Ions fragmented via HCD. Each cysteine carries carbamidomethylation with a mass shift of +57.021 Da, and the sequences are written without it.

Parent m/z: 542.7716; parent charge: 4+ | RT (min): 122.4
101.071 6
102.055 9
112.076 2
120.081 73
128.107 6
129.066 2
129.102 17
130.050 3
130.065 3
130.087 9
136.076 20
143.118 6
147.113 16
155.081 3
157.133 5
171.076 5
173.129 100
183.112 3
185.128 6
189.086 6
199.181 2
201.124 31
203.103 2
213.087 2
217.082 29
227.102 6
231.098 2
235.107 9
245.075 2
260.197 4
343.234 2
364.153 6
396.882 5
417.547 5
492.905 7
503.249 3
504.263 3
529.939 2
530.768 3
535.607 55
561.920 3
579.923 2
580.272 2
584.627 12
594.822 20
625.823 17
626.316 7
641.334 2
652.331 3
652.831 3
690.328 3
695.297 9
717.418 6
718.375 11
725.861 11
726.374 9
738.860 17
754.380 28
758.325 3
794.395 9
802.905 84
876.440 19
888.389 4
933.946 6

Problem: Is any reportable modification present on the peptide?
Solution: Negative.

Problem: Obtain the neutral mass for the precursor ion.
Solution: Multiplying (m/z − 1.00728) by 4 gives a neutral mass of 2167.057 Da.

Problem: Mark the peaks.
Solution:
147.113 y1 +K
717.418 y6
594.822 y10++
396.882 y10+++
652.331 y11++ +D
725.861 y12++ +F
754.380 y13++ +G
503.249 y13+++
802.905 y14++ +P
535.607 y14+++
876.440 y15++ +F
584.627 y15+++
933.946 y16++ +D
201.124 b2 +TV
129.102 y1-H2O
130.087 y1-NH3
794.395 y14-NH3++
183.112 b2-H2O
173.129 a2
155.081 PG internal
189.086 TD-CO internal
203.103 ET-CO internal
213.087 ET-H2O internal
217.082 TD internal
231.098 ET internal
245.075 DE internal
364.153 TDF internal
102.055 E immonium
120.081 F immonium
652.831 y11++ isotope

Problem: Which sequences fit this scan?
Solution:
1. TVTDFPGFDERADAETLRK (prob. 98%)